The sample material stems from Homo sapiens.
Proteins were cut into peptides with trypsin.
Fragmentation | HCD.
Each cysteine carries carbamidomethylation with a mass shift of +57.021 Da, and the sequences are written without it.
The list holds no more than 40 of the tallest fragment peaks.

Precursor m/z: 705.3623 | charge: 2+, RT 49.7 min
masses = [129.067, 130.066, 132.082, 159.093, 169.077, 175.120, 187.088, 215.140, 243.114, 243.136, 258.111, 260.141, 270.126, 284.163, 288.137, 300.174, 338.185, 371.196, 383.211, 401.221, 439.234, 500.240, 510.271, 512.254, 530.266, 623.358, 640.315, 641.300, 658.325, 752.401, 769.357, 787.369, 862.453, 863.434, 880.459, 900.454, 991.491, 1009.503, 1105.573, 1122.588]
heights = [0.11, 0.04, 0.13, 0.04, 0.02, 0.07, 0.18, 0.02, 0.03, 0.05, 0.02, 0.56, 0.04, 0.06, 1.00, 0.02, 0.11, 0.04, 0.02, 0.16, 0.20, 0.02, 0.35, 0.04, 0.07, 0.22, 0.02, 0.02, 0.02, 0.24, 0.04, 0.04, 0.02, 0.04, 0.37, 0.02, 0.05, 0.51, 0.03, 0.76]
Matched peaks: 175.120: y1+, 215.140: internal LE-CO, 243.136: internal LE, 258.111: internal EQ, 338.185: y2+, 371.196: internal LEQ, 439.234: y3+, 500.240: internal LEQE, 510.271: y4+, 623.358: y5+, 752.401: y6+, 862.453: y7-H2O+, 863.434: y7-NH3+, 880.459: y7+, 991.491: y8-H2O+, 1009.503: y8+, 1122.588: y9+
Top hit: MRLEQEIATYR
Posterior probability: 0.90
PTMs: none; Formula: C60H100N18O19S; Calculated mass: 1408.7133 Da; Matched intensity: 53%; Backbone bonds with an ion: 9 of 10; Protein match: Keratin-like protein KRT222 (KRT222, Q8N1A0); Position in protein: 130-140; Taxon: Homo sapiens; Neutral mass: 1408.710 Da; Order not shown by the fragments: M1-R2